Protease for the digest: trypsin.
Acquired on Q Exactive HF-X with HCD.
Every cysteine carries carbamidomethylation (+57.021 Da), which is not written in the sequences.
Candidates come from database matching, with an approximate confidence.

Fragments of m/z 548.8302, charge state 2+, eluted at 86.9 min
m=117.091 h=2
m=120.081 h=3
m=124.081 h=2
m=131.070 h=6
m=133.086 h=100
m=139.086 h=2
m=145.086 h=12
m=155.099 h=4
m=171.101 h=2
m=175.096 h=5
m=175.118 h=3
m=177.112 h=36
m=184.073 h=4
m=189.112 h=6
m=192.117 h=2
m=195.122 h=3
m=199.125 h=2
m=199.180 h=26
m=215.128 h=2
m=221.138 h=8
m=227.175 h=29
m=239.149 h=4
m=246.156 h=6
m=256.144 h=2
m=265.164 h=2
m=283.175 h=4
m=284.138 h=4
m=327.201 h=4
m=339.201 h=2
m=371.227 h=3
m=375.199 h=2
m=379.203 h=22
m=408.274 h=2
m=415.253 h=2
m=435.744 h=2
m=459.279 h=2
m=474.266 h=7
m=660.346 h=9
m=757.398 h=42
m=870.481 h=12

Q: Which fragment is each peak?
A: y1 +R (175.118) | y2 +A (246.156) | y3 +E (375.199) | y4 +V (474.266) | y5 +W (660.346) | y6 +P (757.398) | y6(2+) (379.203) | y7 +L (870.481) | y7(2+) (435.744) | b2 +LI (227.175) | a2 (199.180) | PW-CO internal (256.144) | PW internal (284.138)

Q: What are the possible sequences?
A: LILPWVEAR
Estimated confidence: very high, 99%

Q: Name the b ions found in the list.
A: b2.

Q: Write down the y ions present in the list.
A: y1, y2, y3, y4, y5, y6 and y7.

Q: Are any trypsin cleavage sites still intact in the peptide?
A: There are none.

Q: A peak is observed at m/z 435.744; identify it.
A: That's y7(2+) at m/z 435.744, in other words the last 7 residues (LPWVEAR), charge 2+.